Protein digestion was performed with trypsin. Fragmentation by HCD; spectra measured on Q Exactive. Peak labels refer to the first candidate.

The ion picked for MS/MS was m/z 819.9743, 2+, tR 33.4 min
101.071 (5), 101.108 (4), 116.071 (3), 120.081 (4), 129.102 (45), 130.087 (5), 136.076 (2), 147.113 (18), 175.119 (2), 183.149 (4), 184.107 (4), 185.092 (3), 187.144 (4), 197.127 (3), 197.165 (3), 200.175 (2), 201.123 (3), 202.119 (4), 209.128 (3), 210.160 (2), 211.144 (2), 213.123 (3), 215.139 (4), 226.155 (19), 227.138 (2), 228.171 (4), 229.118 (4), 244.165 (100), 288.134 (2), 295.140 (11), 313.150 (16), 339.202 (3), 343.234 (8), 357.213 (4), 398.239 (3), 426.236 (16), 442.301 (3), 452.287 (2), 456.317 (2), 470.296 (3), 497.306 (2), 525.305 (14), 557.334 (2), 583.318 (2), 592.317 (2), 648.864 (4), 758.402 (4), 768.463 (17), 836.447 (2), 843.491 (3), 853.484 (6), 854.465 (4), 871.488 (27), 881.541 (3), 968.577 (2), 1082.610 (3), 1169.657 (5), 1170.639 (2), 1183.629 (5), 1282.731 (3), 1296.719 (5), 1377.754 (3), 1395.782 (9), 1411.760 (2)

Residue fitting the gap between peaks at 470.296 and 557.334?
The gap comes to 87.038. The residue that fits is serine (S), residue mass 87.032.

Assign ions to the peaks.
| m/z | ion |
|---|---|
| 147.11 | y1 |
| 244.17 | y2 |
| 343.23 | y3 |
| 456.32 | y4 |
| 768.46 | y7 |
| 881.54 | y8 |
| 968.58 | y9 |
| 1082.61 | y10 |
| 1169.66 | y11 |
| 1282.73 | y12 |
| 1411.76 | y13 |
| 228.17 | b2 |
| 357.21 | b3 |
| 470.30 | b4 |
| 557.33 | b5 |
| 758.40 | b7 |
| 871.49 | b8 |
| 1183.63 | b11 |
| 592.32 | b11^2 |
| 1296.72 | b12 |
| 648.86 | b12^2 |
| 1395.78 | b13 |
| 129.10 | y1-18 |
| 130.09 | y1-17 |
| 226.16 | y2-18 |
| 227.14 | y2-17 |
| 210.16 | b2-18 |
| 211.14 | b2-17 |
| 339.20 | b3-18 |
| 452.29 | b4-18 |
| 853.48 | b8-18 |
| 854.47 | b8-17 |
| 583.32 | b11-18^2 |
| 1377.75 | b13-18 |
| 101.11 | a1 |
| 200.18 | a2 |
| 442.30 | a4 |
| 843.49 | a8 |
| 185.09 | internal-PS |
| 197.13 | internal-VP |
| 201.12 | internal-LS |
| 229.12 | internal-VE |
| 295.14 | internal-PSQ-18 |
| 313.15 | internal-PSQ |
| 426.24 | internal-IPSQ |
| 525.31 | internal-PSQLV |
| 101.07 | imm(Q) |

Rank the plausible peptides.
1. KVELSNSIPSQLVPK (0.99)

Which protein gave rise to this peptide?
Complement C5 isoform X1 (c5, A0A1S3PRG9), residues 971 to 985.

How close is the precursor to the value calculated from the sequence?
Calculation gives m/z 819.9749, hence an error of -0.7 ppm.